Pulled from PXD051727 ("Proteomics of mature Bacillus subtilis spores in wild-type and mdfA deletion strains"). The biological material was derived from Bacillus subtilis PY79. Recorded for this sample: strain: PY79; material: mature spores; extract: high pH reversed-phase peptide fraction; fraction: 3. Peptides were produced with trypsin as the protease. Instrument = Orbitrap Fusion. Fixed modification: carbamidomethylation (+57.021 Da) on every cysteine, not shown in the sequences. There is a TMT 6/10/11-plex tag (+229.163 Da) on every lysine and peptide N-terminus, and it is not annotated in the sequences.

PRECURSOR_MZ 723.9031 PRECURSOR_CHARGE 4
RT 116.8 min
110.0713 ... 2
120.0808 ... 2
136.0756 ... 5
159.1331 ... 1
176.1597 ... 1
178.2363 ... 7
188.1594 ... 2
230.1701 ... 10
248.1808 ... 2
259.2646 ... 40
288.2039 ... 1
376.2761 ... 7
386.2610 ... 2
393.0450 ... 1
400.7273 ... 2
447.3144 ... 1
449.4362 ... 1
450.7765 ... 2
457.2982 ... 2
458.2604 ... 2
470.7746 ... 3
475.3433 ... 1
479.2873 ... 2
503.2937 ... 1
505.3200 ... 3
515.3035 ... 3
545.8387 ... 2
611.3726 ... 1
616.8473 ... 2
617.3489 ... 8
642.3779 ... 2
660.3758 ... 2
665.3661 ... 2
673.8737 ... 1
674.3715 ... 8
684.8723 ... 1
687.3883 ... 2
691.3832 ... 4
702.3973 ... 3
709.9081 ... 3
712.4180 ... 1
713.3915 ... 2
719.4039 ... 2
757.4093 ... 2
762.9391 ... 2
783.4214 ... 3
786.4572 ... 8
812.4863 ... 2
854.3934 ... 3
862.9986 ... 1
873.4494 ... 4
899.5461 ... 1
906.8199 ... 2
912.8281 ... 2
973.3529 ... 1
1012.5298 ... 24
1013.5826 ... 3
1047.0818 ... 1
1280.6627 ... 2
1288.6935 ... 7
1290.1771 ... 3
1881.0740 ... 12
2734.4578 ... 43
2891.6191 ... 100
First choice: GVEERPDGVTVTFEVKGEEK
Confidence: 99%
PTMs: only the fixed ones; Elemental formula: C119[13C]12H213N28[15N]3O41; Theoretical neutral mass: 2891.5849 Da; Mass error: -0.6 ppm; Matched intensity: 22%; Species: Bacillus subtilis; Observed mass: 2891.583 Da; Residues whose order the peaks leave open: G1-V2, E4-R5, P6-D7, G8-V9, T10-V11, F13-E14, V15-K16, G17-E18
Interpreted peaks: 376.28: y1; 505.32: y2; 691.38: y4; 712.42: y8++; 762.94: y9++; 863.00: y11++; 1881.07: y13; 1047.08: y15++; 386.26: b2; 515.30: b3; 400.73: b5++; 1012.53: b7; 684.87: b11++; 873.45: b14++; 783.42: b5-NH3; 719.40: precursor-H2O++++; 120.08: imm(F); 230.17: tag ion